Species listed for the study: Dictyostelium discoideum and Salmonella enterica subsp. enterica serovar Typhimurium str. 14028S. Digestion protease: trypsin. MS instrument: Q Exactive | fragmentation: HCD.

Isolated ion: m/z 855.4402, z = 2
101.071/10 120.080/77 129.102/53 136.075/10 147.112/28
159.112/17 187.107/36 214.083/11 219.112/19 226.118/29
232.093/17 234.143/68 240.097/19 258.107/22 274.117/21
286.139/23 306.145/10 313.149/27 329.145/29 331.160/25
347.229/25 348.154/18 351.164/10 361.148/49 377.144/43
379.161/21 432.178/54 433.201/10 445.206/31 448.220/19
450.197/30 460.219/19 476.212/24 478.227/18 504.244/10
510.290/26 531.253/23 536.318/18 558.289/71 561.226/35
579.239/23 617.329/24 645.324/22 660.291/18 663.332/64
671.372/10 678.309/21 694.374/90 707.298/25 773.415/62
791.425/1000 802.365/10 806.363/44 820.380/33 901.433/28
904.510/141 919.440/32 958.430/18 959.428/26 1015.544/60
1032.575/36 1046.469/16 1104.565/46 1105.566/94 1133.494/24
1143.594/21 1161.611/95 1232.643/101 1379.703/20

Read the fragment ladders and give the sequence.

With a charge of 2+, the precursor at m/z 855.4402 amounts to 1708.866 Da as a neutral molecule.

Reading the y ions from the C-terminus, with water plus a proton (19.018) as the start:
y1 147.112: +128.094 = K
y2 234.143: +87.031 = S
y3 347.229: +113.086 = L/I
y4 510.290: +163.061 = Y
y6 694.374: +184.084 = a mass that would fit P + S
y7 791.425: +97.051 = P
y8 904.510: +113.085 = L/I
y9 1032.575: +128.065 = Q
y10 1161.611: +129.036 = E
y11 1232.643: +71.032 = A
y12 1379.703: +147.060 = F
From the last y ion to the intact peptide (MH+): 330.17 = unidentified residues

b series read N-terminus first; origin at a proton (1.007):
b2 187.107: +186.100 = a mass that would fit S + V
b4 331.160: +144.053 = a mass that would fit G + S
b5 478.227: +147.067 = F
b7 678.309: +200.082 = a mass that would fit A + E
b8 806.363: +128.054 = Q
b9 919.440: +113.077 = L/I

These singly charged ions give only part of the sequence: <gap 186.100><gap 144.053>FAEQLP<gap 184.084>YLSK. Any L could be I.

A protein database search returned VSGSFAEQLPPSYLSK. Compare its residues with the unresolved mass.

186.100: VS, 186.100 by calculation
144.053: GS, 144.053 by calculation
184.084: PS, 184.085 by calculation
The peptide's calculated mass is 1708.867 Da.

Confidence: 0.99
Fragment annotation: 101.071 -> Imm-Q, 120.080 -> Imm-F, 129.102 -> y(1)-H2O, 136.075 -> Imm-Y, 147.112 -> y(1), 159.112 -> a(2), 187.107 -> b(2), 214.083 -> int(SGS-H2O), 219.112 -> int(FA), 226.118 -> b(3)-H2O, 232.093 -> int(SGS), 234.143 -> y(2), 240.097 -> int(EQ-H2O), 258.107 -> int(EQ), 306.145 -> int(SFA), 313.149 -> b(4)-H2O, 329.145 -> int(AEQ), 331.160 -> b(4), 347.229 -> y(3), 348.154 -> int(FAE), 379.161 -> int(SGSF), 445.206 -> int(PPSY), 460.219 -> b(5)-H2O, 476.212 -> int(FAEQ), 478.227 -> b(5), 510.290 -> y(4), 531.253 -> b(6)-H2O, 558.289 -> int(PPSYL), 645.324 -> int(PPSYLS), 660.291 -> b(7)-H2O, 678.309 -> b(7), 694.374 -> y(6), 773.415 -> y(7)-H2O, 791.425 -> y(7), 806.363 -> b(8), 901.433 -> b(9)-H2O, 904.510 -> y(8), 919.440 -> b(9), 1015.544 -> y(9)-NH3, 1032.575 -> y(9), 1143.594 -> y(10)-H2O, 1161.611 -> y(10), 1232.643 -> y(11), 1379.703 -> y(12)